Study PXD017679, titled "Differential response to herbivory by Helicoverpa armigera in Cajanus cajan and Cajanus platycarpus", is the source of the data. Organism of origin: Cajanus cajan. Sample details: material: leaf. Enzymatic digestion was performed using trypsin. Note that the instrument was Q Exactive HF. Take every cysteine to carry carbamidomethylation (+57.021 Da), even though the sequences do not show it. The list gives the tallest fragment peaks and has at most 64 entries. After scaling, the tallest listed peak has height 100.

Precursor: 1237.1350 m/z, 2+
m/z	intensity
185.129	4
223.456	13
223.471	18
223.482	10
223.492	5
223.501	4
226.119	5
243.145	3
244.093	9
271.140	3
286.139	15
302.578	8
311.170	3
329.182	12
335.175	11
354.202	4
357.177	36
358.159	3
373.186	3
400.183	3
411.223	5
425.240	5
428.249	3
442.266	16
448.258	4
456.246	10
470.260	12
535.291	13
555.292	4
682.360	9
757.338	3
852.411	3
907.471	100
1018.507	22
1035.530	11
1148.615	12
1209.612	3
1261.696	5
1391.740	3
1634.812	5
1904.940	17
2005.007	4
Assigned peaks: 185.129 (int AI), 226.119 (int QP), 244.093 (int GDA), 271.140 (int VGGG), 286.139 (b3+), 329.182 (a4+), 335.175 (y3+), 357.177 (b4+), 358.159 (int DEL), 373.186 (int PQF), 442.266 (a5+), 448.258 (y4+), 470.260 (b5+), 535.291 (y5+), 682.360 (y6+), 907.471 (y8+), 1018.507 (y9-NH3+), 1035.530 (y9+), 1148.615 (y10+), 1261.696 (y11+), 1634.812 (y14+), 1904.940 (y18+)
ID: LGDAIVGGGVEDELLQPQFSIGMK [confident, 99%]
Modifications: none | Calculated monoisotopic mass: 2472.2570 Da | Precursor error: -0.6 ppm | Bonds covered: 13 of 23 | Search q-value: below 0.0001 | Observed mass: 2472.255 Da